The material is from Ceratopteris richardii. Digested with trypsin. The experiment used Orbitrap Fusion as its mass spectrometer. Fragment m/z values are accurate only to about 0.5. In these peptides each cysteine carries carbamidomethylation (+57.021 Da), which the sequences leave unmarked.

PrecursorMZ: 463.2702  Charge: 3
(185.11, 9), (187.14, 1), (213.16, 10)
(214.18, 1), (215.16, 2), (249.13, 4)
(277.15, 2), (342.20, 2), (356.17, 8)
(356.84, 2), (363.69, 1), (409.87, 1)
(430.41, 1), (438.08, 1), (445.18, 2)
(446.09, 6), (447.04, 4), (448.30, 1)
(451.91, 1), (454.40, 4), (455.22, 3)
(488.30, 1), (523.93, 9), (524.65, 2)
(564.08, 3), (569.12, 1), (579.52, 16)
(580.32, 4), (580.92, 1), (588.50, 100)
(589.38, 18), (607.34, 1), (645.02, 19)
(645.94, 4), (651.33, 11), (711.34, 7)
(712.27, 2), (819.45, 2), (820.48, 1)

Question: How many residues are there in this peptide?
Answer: 12 residues.

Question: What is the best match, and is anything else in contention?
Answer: VLEINPDHPIIK
Estimated confidence: very high

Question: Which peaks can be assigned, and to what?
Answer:
185.11  a2
213.16  b2
342.20  b3
356.17  y3-NH3
523.93  y9++
579.52  y10-H2O++
588.50  y10++
645.02  y11++

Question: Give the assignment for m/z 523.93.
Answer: m/z 523.93 is due to y9++, that is, the last 9 residues (INPDHPIIK), charge 2+.

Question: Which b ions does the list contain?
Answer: b2 and b3.

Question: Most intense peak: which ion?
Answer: What appears at m/z 588.50 is y10++, namely the last 10 residues (EINPDHPIIK), charge 2+.